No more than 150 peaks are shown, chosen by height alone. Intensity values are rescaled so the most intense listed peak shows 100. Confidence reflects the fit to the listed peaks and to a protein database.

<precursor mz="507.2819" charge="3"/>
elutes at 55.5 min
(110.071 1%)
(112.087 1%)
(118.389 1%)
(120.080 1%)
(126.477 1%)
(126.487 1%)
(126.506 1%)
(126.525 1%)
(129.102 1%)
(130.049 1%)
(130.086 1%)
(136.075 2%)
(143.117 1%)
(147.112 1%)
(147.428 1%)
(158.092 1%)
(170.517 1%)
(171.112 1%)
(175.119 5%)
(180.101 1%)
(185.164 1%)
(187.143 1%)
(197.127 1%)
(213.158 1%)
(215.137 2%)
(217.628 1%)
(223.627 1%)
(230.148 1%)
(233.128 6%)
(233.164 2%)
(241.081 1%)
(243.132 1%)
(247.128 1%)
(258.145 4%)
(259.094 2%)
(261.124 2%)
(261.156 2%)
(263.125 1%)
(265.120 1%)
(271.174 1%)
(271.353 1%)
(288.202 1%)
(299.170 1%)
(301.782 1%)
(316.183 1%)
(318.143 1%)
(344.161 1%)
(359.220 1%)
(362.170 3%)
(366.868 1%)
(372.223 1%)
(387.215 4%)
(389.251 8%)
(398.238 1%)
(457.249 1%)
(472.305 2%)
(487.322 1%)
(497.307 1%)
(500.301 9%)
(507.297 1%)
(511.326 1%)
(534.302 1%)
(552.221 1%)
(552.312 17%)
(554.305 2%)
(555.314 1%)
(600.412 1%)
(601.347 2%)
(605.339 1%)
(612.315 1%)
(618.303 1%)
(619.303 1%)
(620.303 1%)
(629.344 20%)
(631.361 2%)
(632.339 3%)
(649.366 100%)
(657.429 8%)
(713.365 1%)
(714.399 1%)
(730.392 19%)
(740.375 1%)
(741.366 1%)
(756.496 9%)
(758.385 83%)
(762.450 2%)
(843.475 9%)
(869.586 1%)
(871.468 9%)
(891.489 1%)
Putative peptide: RMVIEEIPYTLR
Confidence: 99%
Could also be: none close
Chemical formula: C68H114N18O19S
Mass error: +0.7 ppm
Matched intensity: 87%
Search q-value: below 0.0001
Measured neutral mass: 1518.824 Da
Fragment matches: 175.119 [y1], 288.202 [y2], 389.251 [y3], 552.312 [y4], 649.366 [y5], 762.450 [y6], 891.489 [y7], 387.215 [b3], 500.301 [b4], 629.344 [b5], 758.385 [b6], 871.468 [b7], 158.092 [y1-NH3], 271.174 [y2-NH3], 372.223 [y3-NH3], 534.302 [y4-H2O], 631.361 [y5-H2O], 632.339 [y5-NH3], 316.183 [y5-H2O++], 612.315 [b5-NH3], 740.375 [b6-H2O], 741.366 [b6-NH3], 359.220 [a3], 472.305 [a4], 601.347 [a5], 730.392 [a6], 843.475 [a7], 185.164 [internal VI-CO], 187.143 [internal TL-CO], 197.127 [internal TL-H2O], 213.158 [internal VI], 215.137 [internal TL], 233.128 [internal PY-CO], 241.081 [internal EE-H2O], 243.132 [internal IE], 259.094 [internal EE], 261.124 [internal PY], 265.120 [internal YT], 344.161 [internal PYT-H2O], 362.170 [internal PYT], 112.087 [imm(R-NH3)], 136.075 [imm(Y)]

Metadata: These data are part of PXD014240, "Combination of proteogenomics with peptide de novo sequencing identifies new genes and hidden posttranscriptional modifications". Sampled organism(s): Sordaria macrospora. Recorded for this sample: strain: R19027 (wild type); genotype: wild type; genome: PRJNA391581; material: mycelium; time: 7 days; medium: BMM liquid medium; method: trypsin digestion, pH 8. Proteins were digested with trypsin.